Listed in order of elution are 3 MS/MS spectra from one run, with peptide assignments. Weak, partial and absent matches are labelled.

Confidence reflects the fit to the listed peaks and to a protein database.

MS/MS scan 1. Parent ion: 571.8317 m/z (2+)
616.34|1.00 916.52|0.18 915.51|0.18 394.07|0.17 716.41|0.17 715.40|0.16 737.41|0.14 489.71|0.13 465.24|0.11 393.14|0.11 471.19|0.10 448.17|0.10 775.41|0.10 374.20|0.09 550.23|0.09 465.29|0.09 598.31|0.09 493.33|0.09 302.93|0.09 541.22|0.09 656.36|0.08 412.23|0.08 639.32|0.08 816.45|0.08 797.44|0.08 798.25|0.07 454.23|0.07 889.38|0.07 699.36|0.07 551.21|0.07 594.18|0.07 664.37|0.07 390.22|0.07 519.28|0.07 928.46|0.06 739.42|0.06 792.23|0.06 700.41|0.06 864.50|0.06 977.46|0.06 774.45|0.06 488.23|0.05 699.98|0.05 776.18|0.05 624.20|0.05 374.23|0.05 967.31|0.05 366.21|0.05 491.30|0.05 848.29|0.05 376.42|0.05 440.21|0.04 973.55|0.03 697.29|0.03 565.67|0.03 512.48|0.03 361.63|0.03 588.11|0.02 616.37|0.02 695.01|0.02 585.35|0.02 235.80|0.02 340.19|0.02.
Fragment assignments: y6 616.34, y9 13C 916.52, y9 915.51, y7 715.40, y6-H2O 598.31, y8 816.45, y5 519.28
Interpretation: QVVTVPPTSSK (85%)
PTMs: none
Theoretical neutral mass: 1141.6343 Da
Error: +12.7 ppm
Bond coverage: 5 of 10
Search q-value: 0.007

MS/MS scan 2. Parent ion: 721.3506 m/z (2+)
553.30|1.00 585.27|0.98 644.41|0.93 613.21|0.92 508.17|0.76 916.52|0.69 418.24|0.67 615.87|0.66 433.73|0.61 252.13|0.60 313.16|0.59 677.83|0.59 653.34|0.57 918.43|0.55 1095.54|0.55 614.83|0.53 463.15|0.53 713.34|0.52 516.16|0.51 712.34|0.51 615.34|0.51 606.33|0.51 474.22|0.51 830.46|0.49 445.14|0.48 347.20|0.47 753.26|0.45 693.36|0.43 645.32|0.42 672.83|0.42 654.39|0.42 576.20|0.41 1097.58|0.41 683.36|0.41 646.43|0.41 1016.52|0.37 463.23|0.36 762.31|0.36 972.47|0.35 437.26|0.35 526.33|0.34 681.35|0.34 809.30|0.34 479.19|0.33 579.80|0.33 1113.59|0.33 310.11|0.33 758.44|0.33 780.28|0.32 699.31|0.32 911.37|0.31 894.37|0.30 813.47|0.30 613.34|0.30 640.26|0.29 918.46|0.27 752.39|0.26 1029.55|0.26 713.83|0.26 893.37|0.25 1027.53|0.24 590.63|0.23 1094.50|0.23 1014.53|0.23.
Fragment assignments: nothing assigned
Interpretation: no reliable match

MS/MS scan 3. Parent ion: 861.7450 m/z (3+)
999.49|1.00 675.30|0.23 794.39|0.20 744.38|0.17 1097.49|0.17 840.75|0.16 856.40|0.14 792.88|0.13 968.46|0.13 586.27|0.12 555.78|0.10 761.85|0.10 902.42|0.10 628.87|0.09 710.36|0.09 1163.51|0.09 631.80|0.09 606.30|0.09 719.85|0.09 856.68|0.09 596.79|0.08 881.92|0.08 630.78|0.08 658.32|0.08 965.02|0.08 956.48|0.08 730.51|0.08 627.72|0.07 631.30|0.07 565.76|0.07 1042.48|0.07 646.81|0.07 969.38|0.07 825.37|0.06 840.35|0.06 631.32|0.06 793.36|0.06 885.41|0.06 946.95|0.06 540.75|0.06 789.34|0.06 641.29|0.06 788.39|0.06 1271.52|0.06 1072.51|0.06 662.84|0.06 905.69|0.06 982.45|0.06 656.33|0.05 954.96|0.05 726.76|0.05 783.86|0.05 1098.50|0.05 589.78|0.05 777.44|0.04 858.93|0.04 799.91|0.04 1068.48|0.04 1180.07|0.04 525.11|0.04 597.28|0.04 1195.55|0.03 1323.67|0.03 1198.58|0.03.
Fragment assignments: nothing assigned
Interpretation: no confident match

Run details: Proteolytic enzyme: trypsin.